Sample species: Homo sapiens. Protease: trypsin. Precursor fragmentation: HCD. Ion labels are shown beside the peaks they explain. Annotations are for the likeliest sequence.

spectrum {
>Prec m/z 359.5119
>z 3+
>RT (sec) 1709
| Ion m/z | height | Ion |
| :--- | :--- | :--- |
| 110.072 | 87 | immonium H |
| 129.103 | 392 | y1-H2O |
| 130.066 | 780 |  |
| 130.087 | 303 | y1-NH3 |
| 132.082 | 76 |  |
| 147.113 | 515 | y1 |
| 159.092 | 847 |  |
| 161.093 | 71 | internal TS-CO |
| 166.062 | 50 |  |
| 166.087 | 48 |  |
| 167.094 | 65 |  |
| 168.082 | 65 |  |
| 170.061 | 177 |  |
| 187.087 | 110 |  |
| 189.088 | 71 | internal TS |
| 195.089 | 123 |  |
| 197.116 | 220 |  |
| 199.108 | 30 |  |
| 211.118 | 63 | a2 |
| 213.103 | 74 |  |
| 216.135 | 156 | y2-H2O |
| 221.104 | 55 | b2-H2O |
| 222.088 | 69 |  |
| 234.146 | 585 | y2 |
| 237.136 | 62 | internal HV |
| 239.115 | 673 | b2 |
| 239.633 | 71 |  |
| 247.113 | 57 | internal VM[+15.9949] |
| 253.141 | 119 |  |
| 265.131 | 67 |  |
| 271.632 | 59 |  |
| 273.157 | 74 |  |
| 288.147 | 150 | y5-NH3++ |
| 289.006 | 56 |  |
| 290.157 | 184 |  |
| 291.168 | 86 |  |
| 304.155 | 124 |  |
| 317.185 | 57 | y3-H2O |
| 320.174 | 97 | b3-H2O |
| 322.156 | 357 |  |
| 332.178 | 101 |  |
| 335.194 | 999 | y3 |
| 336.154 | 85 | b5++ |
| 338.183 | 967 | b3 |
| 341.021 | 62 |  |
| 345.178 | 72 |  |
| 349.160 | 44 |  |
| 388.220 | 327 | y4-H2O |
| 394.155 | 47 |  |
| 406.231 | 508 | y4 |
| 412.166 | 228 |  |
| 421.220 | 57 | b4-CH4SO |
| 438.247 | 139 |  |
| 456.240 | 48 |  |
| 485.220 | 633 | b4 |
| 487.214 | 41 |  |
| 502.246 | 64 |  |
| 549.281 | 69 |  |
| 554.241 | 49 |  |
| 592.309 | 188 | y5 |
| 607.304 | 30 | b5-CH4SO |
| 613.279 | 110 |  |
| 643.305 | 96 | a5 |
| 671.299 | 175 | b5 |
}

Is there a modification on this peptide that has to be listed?
Yes, specifically oxidation on M4.

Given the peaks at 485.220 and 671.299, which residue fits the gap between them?
The gap is 186.079, which matches tryptophan (W), residue mass 186.079.

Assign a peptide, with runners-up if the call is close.
#1 THVM[+15.9949]WATSK	0.99

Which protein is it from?
1-aminocyclopropane-1-carboxylate synthase-like protein 1 (ACCS, Q96QU6), residues 315 to 323.

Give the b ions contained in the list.
b2, b3, b4 and b5.